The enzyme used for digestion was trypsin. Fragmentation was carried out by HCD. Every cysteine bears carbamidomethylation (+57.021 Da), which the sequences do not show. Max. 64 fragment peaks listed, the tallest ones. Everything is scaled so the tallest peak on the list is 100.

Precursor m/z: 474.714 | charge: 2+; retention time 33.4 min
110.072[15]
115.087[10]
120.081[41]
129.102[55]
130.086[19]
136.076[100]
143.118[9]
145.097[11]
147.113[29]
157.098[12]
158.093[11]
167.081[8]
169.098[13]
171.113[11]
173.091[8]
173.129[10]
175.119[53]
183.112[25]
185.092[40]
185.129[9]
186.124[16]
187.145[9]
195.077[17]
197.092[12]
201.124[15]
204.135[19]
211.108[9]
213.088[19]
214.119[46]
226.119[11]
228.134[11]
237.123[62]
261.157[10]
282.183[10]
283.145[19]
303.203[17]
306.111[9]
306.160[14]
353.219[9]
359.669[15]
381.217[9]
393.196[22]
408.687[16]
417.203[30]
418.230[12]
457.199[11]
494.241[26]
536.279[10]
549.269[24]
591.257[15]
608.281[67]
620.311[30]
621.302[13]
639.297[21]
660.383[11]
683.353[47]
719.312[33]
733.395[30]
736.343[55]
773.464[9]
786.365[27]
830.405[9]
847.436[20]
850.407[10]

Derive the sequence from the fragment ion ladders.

Taking the precursor at m/z 474.714 with its charge of 2+, we get a neutral mass of 947.413 Da.

y ladder as read from the C-terminus, with water plus a proton (19.018) as the base:
y1 175.119: +156.101 = R
y2 306.160: +131.041 = M
y3 393.196: +87.036 = S
y4 494.241: +101.045 = T
y5 608.281: +114.040 = N
y6 736.343: +128.062 = Q
Step from the final y ion to the whole peptide (MH+): 212.08 = possibly D + P (order not shown)

That gives [212.08 Da]QNTSMR; these steps do not settle the rest.

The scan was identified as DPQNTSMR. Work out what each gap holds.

DP accounts for the 212.08 gap (calc. 212.080).
The whole peptide comes to 947.413 Da, against 947.413 measured.

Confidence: 99%
Peak labels: 158.093: y1-NH3, 175.119: y1, 185.092: a2, 195.077: b2-H2O, 213.088: b2, 306.160: y2, 359.669: y6-H2O²⁺, 393.196: y3, 408.687: y7-NH3²⁺, 417.203: y7²⁺, 494.241: y4, 591.257: y5-NH3, 608.281: y5, 719.312: y6-NH3, 736.343: y6